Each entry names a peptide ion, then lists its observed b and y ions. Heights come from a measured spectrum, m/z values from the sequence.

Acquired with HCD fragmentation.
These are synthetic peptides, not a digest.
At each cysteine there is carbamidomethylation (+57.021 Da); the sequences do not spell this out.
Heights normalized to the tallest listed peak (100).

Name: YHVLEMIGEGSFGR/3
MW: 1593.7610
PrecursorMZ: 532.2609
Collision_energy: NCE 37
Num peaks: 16
175.119 11 y1
232.140 15 y2
233.624 1 y4^2
301.130 48 b2
379.209 14 y3
400.198 42 b3
466.241 15 y4
513.282 12 b4
523.262 84 y5
642.325 45 b5
652.305 18 y6
709.326 100 y7
773.365 33 b6
822.410 7 y8
886.449 2 b7
943.471 2 b8

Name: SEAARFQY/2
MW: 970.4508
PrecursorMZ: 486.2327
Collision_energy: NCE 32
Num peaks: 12
182.081 13 y1
217.082 44 b2
288.119 6 b3
310.140 2 y2
457.208 1 y3
515.257 7 b5
613.309 7 y4
662.326 4 b6
684.346 23 y5
755.383 100 y6
790.384 9 b7
884.426 3 y7

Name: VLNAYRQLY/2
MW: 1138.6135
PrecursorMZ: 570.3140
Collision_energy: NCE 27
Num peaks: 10
182.081 15 y1
213.160 89 b2
327.203 11 b3
398.240 4 b4
579.325 7 y4
742.388 22 y5
845.463 11 b7
927.468 100 y7
958.547 11 b8
1040.552 11 y8

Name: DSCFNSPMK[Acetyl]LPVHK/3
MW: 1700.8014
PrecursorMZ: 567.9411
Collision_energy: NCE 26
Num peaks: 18
147.113 17 y1
203.066 24 b2
284.172 11 y2
363.097 18 b3
382.245 5 y6^2
480.293 72 y4
496.292 77 y8^2
510.165 4 b4
539.807 55 y9^2
593.377 33 y5
596.829 59 y10^2
670.363 100 y11^2
711.240 5 b6
750.379 59 y12^2
763.482 30 y6
894.523 11 y7
991.576 47 y8
1078.608 6 y9

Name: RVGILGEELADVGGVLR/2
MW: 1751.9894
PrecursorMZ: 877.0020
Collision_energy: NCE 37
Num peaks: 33
175.119 39 y1
256.177 2 b2
288.203 4 y2
387.271 2 y3
426.282 4 b4
427.740 2 b8^2
444.293 2 y4
484.282 6 b9^2
501.314 6 y5
519.801 1 b10^2
539.366 5 b5
577.314 3 b11^2
596.388 2 b6
600.383 100 y6
715.410 4 y7
725.430 9 b7
786.447 5 y8
854.473 16 b8
899.531 9 y9
967.557 5 b9
1028.573 8 y10
1038.594 6 b10
1153.621 59 b11
1157.616 2 y11
1214.638 11 y12
1252.690 2 b12
1309.711 3 b13
1327.722 8 y13
1366.733 10 b14
1465.801 4 b15
1497.827 7 y15
1578.885 3 b16
1596.896 6 y16

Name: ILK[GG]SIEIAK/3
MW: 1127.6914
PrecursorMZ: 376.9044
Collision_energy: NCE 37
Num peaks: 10
147.113 70 y1
218.150 100 y2
227.175 13 b2
331.234 35 y3
460.277 36 y4
469.313 4 b3
556.345 4 b4
573.361 13 y5
660.393 44 y6
902.531 2 y7

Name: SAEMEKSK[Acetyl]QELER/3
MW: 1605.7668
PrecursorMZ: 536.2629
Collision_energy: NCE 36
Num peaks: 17
159.076 51 b2
175.119 25 y1
288.119 14 b3
304.162 10 y2
417.246 22 y3
422.730 2 y6^2
530.293 47 y8^2
546.288 23 y4
594.815 23 y9^2
660.335 36 y10^2
674.347 39 y5
724.856 24 y11^2
760.375 9 y12^2
844.452 27 y6
931.484 100 y7
1059.579 24 y8
1188.622 16 y9

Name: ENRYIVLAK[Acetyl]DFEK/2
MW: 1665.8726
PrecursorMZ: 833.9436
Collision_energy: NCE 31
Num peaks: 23
147.113 38 y1
276.155 25 y2
400.194 12 b3
423.224 50 y3
538.251 30 y4
563.257 6 b4
622.835 7 b10^2
676.341 25 b5
708.356 21 y5
712.401 2 y11^2
769.422 39 y12^2
775.410 42 b6
779.393 28 y6
888.494 49 b7
892.477 24 y7
959.531 49 b8
991.546 16 y8
1104.630 8 y9
1129.636 29 b9
1244.663 100 b10
1267.693 9 y10
1391.732 18 b11
1520.774 27 b12

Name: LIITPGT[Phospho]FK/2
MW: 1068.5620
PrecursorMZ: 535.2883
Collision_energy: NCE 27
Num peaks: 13
147.113 3 y1
227.175 69 b2
294.181 3 y2
315.138 7 y5^2
340.259 10 b3
422.204 2 y7^2
441.307 6 b4
478.746 1 y8^2
532.217 2 y4
629.269 60 y5
730.317 40 y6
843.401 100 y7
956.485 8 y8

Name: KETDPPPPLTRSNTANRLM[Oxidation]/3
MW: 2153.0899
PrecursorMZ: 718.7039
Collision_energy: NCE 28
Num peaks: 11
166.053 2 y1
258.145 3 b2
359.193 2 b3
474.219 32 b4
695.367 1 y12^2
743.893 4 y13^2
792.420 9 y14^2
840.946 100 y15^2
898.460 2 y16^2
948.983 6 y17^2
1013.505 4 y18^2